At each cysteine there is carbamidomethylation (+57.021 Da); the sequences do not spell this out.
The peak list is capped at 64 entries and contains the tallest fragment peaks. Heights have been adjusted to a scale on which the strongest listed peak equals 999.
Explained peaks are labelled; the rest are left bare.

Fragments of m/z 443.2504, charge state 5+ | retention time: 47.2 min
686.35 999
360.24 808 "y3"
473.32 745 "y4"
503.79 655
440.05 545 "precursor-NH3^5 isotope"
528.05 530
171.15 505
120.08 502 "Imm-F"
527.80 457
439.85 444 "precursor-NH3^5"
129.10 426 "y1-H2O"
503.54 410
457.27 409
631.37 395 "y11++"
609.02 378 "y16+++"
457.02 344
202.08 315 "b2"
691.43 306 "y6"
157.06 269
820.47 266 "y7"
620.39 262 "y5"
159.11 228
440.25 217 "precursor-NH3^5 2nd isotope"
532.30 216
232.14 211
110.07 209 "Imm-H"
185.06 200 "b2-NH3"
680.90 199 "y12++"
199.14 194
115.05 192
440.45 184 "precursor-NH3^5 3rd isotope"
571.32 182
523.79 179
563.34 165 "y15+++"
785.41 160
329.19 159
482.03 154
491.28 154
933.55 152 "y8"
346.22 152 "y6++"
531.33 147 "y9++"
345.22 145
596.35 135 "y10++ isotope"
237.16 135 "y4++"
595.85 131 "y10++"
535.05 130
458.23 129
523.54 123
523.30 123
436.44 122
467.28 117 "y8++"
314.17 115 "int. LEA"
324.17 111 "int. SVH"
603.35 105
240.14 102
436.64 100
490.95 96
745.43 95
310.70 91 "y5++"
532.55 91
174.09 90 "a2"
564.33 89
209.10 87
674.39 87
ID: SNSVHAKQVAEKLEAFLGRK
Confidence: 0.99
PTMs: none | Precursor error: +1.5 ppm | Bonds covered: 13 of 19 | Source protein: Sentrin-specific protease 8 (SENP8, Q96LD8) | Residues: 124-143 | Protein's organism: Homo sapiens | Observed mass: 2211.216 Da | Stretches of unproven order: S1-N2, S3-V4, A6-Q8, G18-K20

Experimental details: The sample derives from Homo sapiens. Enzyme used for proteolysis: trypsin. For these spectra the fragmentation method was HCD.